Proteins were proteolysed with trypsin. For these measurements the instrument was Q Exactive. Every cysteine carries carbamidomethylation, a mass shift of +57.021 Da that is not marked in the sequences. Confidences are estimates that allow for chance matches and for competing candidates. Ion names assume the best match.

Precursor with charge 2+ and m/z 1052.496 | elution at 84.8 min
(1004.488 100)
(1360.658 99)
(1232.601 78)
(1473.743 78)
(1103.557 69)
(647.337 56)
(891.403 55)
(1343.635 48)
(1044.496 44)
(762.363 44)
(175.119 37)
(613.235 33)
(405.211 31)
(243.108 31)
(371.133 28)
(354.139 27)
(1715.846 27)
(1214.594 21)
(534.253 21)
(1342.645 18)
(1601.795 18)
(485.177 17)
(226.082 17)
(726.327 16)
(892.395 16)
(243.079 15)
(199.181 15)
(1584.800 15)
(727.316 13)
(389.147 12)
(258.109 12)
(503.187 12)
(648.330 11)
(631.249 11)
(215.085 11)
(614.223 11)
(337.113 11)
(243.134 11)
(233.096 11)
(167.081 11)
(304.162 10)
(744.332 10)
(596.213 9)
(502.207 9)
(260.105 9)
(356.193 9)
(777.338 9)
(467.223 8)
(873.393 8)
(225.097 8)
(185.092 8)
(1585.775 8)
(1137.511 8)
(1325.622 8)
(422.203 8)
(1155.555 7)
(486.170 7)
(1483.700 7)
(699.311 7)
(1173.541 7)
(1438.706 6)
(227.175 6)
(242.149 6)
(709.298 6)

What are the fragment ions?
m/z 175.119: y1 +R
m/z 304.162: y2 +E
m/z 405.211: y3 +T
m/z 534.253: y4 +E
m/z 647.337: y5 +L
m/z 762.363: y6 +D
m/z 891.403: y7 +E
m/z 1004.488: y8 +L
m/z 1103.557: y9 +V
m/z 1232.601: y10 +E
m/z 1360.658: y11 +Q
m/z 1473.743: y12 +L
m/z 1601.795: y13 +Q
m/z 1715.846: y14 +N
m/z 389.147: b3 +EMQ
m/z 503.187: b4 +N
m/z 631.249: b5 +Q
m/z 744.332: b6 +L
m/z 1342.645: b11
m/z 873.393: y7-H2O
m/z 1214.594: y10-H2O
m/z 1343.635: y11-NH3
m/z 243.079: b2-H2O
m/z 371.133: b3-H2O
m/z 485.177: b4-H2O
m/z 486.170: b4-NH3
m/z 613.235: b5-H2O
m/z 614.223: b5-NH3
m/z 726.327: b6-H2O
m/z 727.316: b6-NH3
m/z 1325.622: b11-NH3
m/z 233.096: a2
m/z 242.149: internal QL
m/z 243.108: internal QN
m/z 243.134: internal LE
m/z 258.109: internal QE
m/z 260.105: internal MQ
m/z 356.193: internal NQL
m/z 502.207: internal MQNQ

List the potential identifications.
EMQNQLQEVLEDLETER (prob. 99%)

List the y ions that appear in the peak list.
y1, y2, y3, y4, y5, y6, y7, y8, y9, y10, y11, y12, y13 and y14.

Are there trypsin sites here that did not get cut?
No missed cleavages.

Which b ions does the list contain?
b3, b4, b5, b6 and b11.